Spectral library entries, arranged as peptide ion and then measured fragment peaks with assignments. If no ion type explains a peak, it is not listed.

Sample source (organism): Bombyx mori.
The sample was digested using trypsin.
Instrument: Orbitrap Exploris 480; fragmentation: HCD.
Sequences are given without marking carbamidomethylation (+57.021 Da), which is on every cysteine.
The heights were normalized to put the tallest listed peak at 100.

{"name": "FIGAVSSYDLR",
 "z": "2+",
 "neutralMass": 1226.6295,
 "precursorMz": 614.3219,
 "ions": [[967.486, 100, "y9"], [233.165, 95, "a2"], [288.204, 52, "y2"], [740.357, 41, "y6"], [175.119, 33, "y1"], [136.076, 25, "Imm-Y"], [318.182, 24, "b3"], [839.428, 23, "y7"], [261.160, 20, "b2"], [910.463, 9, "y8"], [653.324, 8, "y5"], [229.118, 8, "DL internal"], [228.134, 8, "GAV internal"], [300.171, 6, "b3-H2O"], [242.150, 6, "IGA internal"], [201.124, 6, "DL-CO internal"], [129.066, 6, "GA internal"], [361.224, 5, "a4"], [389.216, 5, "b4"], [171.113, 4, "IG internal"], [566.299, 4, "y4"], [158.092, 4, "y1-NH3"], [1080.570, 4, "y10"], [949.473, 4, "y9-H2O"], [271.177, 3, "y2-NH3"]]}
Estimated probability: 99%

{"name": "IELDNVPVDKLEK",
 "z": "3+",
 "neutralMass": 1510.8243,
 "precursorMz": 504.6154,
 "ions": [[828.484, 100, "y7"], [215.139, 64, "a2"], [635.353, 41, "y11++"], [243.135, 35, "b2"], [343.161, 34, "LDN internal"], [440.252, 22, "PVDK internal"], [682.383, 18, "PVDKLE internal"], [553.340, 17, "PVDKL internal"], [414.745, 17, "y7++"], [632.364, 16, "y5"], [517.336, 12, "y4"], [731.440, 11, "y6"], [472.207, 9, "ELDN internal"], [225.124, 9, "b2-H2O"], [312.156, 9, "PVD internal"], [691.367, 9, "y12-NH3++"], [683.373, 7, "b12++"], [585.297, 6, "b5"], [329.147, 6, "DNV internal"], [1156.613, 5, "y10"], [258.145, 5, "y2-H2O"]]}
Estimated probability: 99%

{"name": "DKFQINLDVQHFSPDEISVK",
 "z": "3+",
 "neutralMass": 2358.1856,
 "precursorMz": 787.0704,
 "ions": [[226.119, 100, "b2-H2O"], [874.453, 74, "y8"], [244.130, 64, "b2"], [1021.521, 64, "y9"], [333.214, 55, "y3"], [276.135, 48, "FQ internal"], [1158.583, 48, "y10"], [391.199, 44, "b3"], [373.187, 32, "b3-H2O"], [228.134, 28, "IN internal"], [246.182, 28, "y2"], [864.436, 25, "y15++"], [579.794, 25, "y10++"], [976.489, 25, "y17-NH3++"], [920.982, 24, "y16++"], [974.498, 23, "b8"], [1058.550, 22, "y18++"], [446.299, 21, "y4"], [342.130, 20, "PDE internal"], [575.341, 20, "y5"], [1201.629, 20, "b10"], [519.256, 19, "b4"], [957.461, 16, "b16++"], [502.231, 15, "b4-NH3"], [343.165, 14, "NLD internal"], [632.343, 14, "b5"], [1286.633, 14, "y11"], [1269.616, 13, "y11-NH3"], [542.245, 12, "PDEIS internal"], [1500.734, 12, "y13"], [985.006, 12, "y17++"], [1073.562, 11, "b9"], [200.139, 11, "IN-CO internal"], [856.437, 10, "y8-H2O"], [429.160, 10, "SPDE internal"], [455.214, 10, "PDEI internal"], [693.358, 10, "y12++"], [743.383, 9, "b12++"], [389.220, 9, "FQI internal"], [442.230, 9, "NLDV internal"]]}
Estimated probability: 99%